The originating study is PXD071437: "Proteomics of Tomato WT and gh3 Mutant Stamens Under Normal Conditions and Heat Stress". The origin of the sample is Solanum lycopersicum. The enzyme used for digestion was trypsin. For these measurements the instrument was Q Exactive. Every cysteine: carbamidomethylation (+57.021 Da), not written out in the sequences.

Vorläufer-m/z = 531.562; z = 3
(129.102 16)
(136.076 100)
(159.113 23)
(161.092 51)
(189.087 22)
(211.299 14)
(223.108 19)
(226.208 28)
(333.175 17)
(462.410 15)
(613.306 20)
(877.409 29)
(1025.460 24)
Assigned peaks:
y3+	333.18
y9+	1025.46
b2+	189.09
y1-H2O+	129.10
a2+	161.09
imm(Y)	136.08
Interpretation: TSYSEGDDNKYGEK (0.60) or other (0.40)